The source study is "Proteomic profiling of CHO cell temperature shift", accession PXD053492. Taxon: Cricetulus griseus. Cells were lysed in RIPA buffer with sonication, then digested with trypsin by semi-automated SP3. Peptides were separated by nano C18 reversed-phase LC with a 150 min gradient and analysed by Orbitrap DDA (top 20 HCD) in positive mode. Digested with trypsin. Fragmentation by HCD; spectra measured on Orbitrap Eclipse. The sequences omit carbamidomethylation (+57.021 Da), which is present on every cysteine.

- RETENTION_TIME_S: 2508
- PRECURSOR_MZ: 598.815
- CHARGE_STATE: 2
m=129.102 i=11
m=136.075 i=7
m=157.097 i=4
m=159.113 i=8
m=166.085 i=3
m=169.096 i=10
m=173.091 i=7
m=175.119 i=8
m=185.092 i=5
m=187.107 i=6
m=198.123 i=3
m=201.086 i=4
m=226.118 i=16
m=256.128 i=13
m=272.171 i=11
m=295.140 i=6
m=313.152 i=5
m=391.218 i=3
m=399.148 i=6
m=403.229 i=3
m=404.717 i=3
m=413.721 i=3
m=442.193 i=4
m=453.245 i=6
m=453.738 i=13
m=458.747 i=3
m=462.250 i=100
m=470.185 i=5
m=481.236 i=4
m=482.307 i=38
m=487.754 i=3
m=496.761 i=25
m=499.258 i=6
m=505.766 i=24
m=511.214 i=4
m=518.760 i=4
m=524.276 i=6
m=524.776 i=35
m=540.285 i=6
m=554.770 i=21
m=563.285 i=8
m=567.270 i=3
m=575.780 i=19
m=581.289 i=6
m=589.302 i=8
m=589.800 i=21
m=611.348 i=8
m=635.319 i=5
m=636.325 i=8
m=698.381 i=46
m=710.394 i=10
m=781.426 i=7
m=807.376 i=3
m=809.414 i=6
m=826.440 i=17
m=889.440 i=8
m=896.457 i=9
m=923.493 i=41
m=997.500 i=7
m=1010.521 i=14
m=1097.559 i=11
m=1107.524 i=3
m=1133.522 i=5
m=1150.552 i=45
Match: VSSPQSEPLPR [99%]
Modified residues: none
Chemical formula: C51H85N15O18
Backbone bonds with an ion: 9 of 10
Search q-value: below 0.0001
Neutral mass: 1195.615 Da
Stretches of unproven order: P8-L9
Fragment ions: y8++ at 462.250, y6+ at 698.381, y8+ at 923.493, y4+ at 482.307, y9-H2O++ at 496.761, y9++ at 505.766, y7+ at 826.440, int(PQ) at 226.118, y9+ at 1010.521, y8-NH3++ at 453.738, b3-H2O+ at 256.128, y2+ at 272.171, y10+ at 1097.559, b2-H2O+ at 169.096, y5+ at 611.348, y1+ at 175.119, a2+ at 159.113, int(SPQ-H2O) at 295.140, y8-H2O++ at 453.245, b2+ at 187.107, y7-NH3+ at 809.414, int(SP) at 185.092, int(SPQ) at 313.152, int(PQSE) at 442.193, b5-H2O+ at 481.236, int(SP-CO) at 157.097, y7++ at 413.721, y7-H2O++ at 404.717, int(PQ-CO) at 198.123